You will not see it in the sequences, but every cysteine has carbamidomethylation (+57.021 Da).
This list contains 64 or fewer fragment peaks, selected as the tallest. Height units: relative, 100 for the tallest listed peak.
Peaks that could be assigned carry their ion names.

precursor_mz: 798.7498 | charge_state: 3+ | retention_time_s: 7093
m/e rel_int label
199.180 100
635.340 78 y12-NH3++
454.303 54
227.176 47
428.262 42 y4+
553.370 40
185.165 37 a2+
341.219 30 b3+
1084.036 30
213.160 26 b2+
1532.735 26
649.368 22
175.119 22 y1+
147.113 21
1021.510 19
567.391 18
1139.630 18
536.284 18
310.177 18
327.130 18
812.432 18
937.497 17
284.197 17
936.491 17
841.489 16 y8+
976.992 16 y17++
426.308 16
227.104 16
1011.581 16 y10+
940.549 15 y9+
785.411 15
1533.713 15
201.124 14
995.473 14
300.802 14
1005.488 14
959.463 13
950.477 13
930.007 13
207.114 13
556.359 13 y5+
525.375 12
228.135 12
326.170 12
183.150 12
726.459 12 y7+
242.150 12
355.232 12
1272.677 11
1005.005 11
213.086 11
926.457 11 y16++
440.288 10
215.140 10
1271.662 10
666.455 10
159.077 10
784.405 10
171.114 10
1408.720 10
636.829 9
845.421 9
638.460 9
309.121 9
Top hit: LVQTTYECLM(ox)QAVDAVKPGVR
How sure: fairly high, 90%
Monoisotopic mass: 2393.2083 Da | Error: +8.0 ppm | Matched intensity: 27% | Cleavages seen: 11 of 20 | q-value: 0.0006

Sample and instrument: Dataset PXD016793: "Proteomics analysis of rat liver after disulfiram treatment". Organism(s): Rattus norvegicus. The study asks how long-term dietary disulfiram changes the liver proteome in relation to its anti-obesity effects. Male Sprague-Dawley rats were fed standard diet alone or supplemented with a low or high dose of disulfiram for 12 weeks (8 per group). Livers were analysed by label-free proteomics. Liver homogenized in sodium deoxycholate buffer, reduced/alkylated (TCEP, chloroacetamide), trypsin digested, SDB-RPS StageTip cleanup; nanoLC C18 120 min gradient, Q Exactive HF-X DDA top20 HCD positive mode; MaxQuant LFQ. Conditions of this sample: strain: Sprague-Dawley; material: liver; treatment: none (standard diet alone); dose: 0 mg/kg body weight; medium: standard diet; time: 12 weeks. Cleavage enzyme: trypsin. Fragmented by HCD.